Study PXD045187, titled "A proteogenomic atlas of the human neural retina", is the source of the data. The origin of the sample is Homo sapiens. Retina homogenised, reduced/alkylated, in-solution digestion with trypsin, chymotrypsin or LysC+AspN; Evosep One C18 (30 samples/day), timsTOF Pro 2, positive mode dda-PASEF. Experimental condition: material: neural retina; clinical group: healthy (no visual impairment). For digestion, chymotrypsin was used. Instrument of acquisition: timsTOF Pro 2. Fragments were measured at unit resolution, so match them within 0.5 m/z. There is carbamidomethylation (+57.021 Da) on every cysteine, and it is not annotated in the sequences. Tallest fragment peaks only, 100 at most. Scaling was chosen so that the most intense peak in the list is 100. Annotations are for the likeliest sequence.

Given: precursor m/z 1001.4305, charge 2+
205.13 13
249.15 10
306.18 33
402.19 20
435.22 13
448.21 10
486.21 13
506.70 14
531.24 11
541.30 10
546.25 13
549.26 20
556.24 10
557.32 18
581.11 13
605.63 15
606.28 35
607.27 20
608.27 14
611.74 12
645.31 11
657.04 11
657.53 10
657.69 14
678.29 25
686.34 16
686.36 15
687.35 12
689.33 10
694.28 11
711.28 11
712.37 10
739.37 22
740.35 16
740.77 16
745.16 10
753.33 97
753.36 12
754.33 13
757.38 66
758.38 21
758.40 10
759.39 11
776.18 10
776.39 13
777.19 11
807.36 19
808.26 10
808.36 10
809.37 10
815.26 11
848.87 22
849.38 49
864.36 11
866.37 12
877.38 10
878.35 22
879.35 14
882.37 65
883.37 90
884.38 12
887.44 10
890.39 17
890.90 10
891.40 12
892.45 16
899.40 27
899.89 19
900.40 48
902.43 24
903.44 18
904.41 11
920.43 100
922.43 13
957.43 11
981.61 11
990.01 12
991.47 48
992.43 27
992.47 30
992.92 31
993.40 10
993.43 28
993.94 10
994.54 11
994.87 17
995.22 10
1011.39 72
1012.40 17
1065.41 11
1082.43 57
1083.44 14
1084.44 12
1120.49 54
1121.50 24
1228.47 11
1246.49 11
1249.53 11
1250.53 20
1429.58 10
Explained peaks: 205.13 -> y1 | 306.18 -> y2 | 435.22 -> y3 | 549.26 -> y4 | 606.28 -> y5 | 753.33 -> y6 | 882.37 -> y7 | 1011.39 -> y8 | 1082.43 -> y9 | 557.32 -> b5 | 686.34 -> b6 | 757.38 -> b7 | 920.43 -> b8 | 991.47 -> b9 | 1120.49 -> b10 | 1249.53 -> b11 | 531.24 -> y4-H2O | 864.36 -> y7-H2O | 1065.41 -> y9-NH3 | 1228.47 -> y10-NH3 | 739.37 -> b7-H2O | 902.43 -> b8-H2O | 992.92 -> precursor-H2O(2+) | 758.38 -> b7 13C | 1012.40 -> y8 13C | 1083.44 -> y9 13C | 1121.50 -> b10 13C
Suggested sequence: LITNDEAYAEEFGNETW
Confidence in the match: very likely, 90%
PTMs: none | Elemental formula: C89H124N20O33 | Calculated monoisotopic mass: 2000.8640 Da | Error: -8.7 ppm | Bonds covered: 12 of 16 | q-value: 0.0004 | Source protein: Calreticulin (CALR, P27797) | Position in protein: 331-347 | Observed mass: 2000.846 Da | Residues the ladder does not order: L1-D5